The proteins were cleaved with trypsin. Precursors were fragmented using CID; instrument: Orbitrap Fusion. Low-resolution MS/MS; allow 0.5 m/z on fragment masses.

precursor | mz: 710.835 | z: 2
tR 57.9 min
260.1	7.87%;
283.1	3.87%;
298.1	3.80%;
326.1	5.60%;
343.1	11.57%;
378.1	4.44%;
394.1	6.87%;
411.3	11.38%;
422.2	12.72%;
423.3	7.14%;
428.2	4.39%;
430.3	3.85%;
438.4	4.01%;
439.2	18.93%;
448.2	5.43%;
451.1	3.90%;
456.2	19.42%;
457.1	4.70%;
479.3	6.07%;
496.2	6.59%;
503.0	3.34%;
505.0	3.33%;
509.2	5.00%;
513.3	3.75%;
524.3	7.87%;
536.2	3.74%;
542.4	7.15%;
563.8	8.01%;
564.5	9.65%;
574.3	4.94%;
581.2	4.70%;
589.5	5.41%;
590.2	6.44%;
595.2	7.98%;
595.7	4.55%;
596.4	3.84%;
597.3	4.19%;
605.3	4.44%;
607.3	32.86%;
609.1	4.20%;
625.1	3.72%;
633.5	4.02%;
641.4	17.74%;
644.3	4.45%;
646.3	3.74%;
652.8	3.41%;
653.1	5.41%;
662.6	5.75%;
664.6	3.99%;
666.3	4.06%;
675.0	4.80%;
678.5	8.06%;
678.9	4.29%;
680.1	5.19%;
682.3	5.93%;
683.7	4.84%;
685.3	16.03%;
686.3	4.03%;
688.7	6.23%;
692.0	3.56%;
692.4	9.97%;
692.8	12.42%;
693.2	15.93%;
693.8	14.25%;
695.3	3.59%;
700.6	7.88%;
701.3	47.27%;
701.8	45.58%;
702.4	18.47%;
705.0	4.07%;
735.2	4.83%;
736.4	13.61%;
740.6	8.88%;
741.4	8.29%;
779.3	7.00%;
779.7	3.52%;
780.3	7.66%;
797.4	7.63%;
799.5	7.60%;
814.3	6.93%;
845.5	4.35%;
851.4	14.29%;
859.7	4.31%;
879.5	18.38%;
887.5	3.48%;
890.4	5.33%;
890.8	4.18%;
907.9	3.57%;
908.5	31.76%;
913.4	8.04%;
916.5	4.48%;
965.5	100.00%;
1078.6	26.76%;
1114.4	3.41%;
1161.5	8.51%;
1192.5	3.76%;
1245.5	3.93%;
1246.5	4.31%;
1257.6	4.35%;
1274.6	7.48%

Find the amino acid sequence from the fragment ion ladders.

The precursor sits at m/z 710.835 with charge 2+, so the neutral mass is 1419.655 Da.

y ions, from the C-terminus, starting at water plus a proton (19.018):
y2 260.1: +241.1 = a gap that fits K/Q + L/I (order open)
y3 423.3: +163.2 = Y
y5 607.3: +184.0 = a gap that fits A + L/I, or P + S (order open)
y6 736.4: +129.1 = E
y7 851.4: +115.0 = D
y8 908.5: +57.1 = G
y9 965.5: +57.0 = G
y10 1078.6: +113.1 = L/I
y11 1192.5: +113.9 = N
Gap from the last y ion to MH+: 228.2 = a gap that fits D + L/I, or E + V, or M + P, or N + N (order open)

b ions, from the N-terminus, starting at a proton (1.007):
b 343.1: +342.1 = a gap that fits R + W (order open)
b 456.2: +113.1 = L/I
b 513.3: +57.1 = G
b 685.3: +172.0 = a gap that fits A + T, or D + G (order open)
b 814.3: +129.0 = E
b 1161.5: +347.2 = an unassigned stretch
b 1274.6: +113.1 = L/I
Subtracting water and the last b ion from MH+: 128.1 = K/Q

These singly charged ions give only part of the sequence: {228.2}NLGGDE{184.0}YL(K/Q). Mass does not tell L from I, so L stands for either.

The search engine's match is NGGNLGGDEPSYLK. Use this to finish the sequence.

NGG weighs 228.086, for the gap of 228.2.
PS weighs 184.085, for the gap of 184.0.
Its calculated mass is 1419.663 Da, and the precursor gives 1419.655.

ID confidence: 99%
Annotated peaks:
- 260.1: y2
- 326.1: b4-NH3
- 343.1: b4
- 423.3: y3
- 428.2: a5
- 439.2: b5-NH3
- 456.2: b5
- 457.1: b5 isotope
- 496.2: b6-NH3
- 513.3: b6
- 607.3: y5
- 685.3: b8
- 686.3: b8 isotope
- 701.8: precursor-H2O++
- 736.4: y6
- 814.3: b9
- 851.4: y7
- 890.4: y8-H2O
- 908.5: y8
- 965.5: y9
- 1078.6: y10
- 1161.5: b12
- 1192.5: y11
- 1257.6: b13-NH3
- 1274.6: b13